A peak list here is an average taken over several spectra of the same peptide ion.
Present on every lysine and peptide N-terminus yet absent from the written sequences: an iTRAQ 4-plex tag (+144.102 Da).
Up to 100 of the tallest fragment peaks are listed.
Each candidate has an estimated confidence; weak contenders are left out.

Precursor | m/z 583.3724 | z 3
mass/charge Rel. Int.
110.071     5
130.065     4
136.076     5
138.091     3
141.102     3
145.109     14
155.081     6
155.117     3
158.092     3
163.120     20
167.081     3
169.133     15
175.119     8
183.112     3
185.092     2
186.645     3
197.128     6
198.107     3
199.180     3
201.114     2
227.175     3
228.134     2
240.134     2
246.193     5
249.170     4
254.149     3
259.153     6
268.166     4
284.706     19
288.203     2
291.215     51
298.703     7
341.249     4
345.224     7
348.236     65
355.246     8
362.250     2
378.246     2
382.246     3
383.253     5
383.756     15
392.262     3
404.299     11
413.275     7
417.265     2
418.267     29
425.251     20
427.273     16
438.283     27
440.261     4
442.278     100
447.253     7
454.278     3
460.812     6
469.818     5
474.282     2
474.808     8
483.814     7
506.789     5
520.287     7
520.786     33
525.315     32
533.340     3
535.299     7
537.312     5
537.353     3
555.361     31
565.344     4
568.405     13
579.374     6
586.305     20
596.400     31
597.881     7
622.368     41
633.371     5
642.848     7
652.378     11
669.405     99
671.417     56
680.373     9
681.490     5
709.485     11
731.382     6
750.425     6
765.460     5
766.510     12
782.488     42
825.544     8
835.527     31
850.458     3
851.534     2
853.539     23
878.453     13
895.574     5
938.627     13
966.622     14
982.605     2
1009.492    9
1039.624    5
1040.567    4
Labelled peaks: 145.109 whole tag; 155.081 int. PG; 158.092 y1-17; 169.133 int. VP-28; 175.119 y1; 197.128 int. VP; 199.180 int. LL-28; 227.175 int. LL; 228.134 int. LN; 249.170 b3^2; 268.166 int. LPG; 288.203 y2; 298.703 b4^2; 345.224 y3; 355.246 b5^2; 383.253 b2-17; 383.756 b6^2; 418.267 b7-18^2; 425.251 y4-17; 427.273 b7^2; 442.278 y4; 474.808 b8-18^2; 483.814 b8^2; 555.361 y5; 568.405 a4; 579.374 b4-17; 596.400 b4; 652.378 y6-17; 669.405 y6; 681.490 a5; 709.485 b5; 765.460 y7-17; 766.510 b6; 782.488 y7; 825.544 a7; 835.527 b7-18; 853.539 b7; 895.574 y8; 938.627 a8; 966.622 b8; 982.605 y9; 1039.624 y10
Proposed peptide: RVPVLGSLLNLPGIR - 99%
Modified residues: only the fixed ones; Matched intensity: 53%; Bonds covered: 12 of 14

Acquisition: Organism: Plasmodium falciparum. Fragment ions were generated by HCD.